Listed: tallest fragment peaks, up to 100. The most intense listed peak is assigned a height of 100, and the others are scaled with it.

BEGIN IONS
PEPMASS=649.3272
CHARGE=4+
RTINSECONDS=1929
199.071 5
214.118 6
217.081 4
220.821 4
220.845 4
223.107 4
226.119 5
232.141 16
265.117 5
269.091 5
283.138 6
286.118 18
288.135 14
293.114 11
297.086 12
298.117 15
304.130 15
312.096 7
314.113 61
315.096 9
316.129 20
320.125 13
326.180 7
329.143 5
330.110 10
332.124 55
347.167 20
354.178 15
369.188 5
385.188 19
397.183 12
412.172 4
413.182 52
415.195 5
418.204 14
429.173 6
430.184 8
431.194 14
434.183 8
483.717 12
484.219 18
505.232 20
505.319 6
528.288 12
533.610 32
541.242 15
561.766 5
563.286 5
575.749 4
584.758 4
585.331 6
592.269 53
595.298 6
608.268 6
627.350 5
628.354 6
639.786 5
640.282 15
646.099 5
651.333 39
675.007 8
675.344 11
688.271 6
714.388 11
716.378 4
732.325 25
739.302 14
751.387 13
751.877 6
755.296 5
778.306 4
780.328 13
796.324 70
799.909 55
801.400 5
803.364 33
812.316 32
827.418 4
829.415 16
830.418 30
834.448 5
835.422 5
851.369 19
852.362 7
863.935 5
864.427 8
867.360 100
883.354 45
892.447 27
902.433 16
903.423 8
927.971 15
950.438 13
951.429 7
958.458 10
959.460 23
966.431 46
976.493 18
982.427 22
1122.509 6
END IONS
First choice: GGVDTAAAPAGGAPPAHAPGPGRDAASAAR (confidence 90%)
PTMs: none
Mass error: +2.0 ppm
Intensity explained: 17%
Cleavages seen: 12 of 29
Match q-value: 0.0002
Protein: EKC/KEOPS complex subunit LAGE3 (LAGE3, Q14657)
Species: Homo sapiens
Fragment assignments: 563.286 y12++; 751.387 y16++; 799.909 y17++; 533.610 y17+++; 835.422 y18++; 863.935 y19++; 892.447 y20++; 595.298 y20+++; 927.971 y21++; 976.493 y22++; 651.333 y22+++; 675.007 y23+++; 827.418 y28+++; 214.118 b3+; 329.143 b4+; 528.288 y6-H2O+; 675.344 y23+++ iso1

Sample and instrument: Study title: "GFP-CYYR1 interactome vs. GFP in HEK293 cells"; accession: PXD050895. The sample material stems from Homo sapiens. Proteins were subjected to digestion with trypsin. Fragmentation was carried out by HCD, with Q Exactive HF-X as the instrument.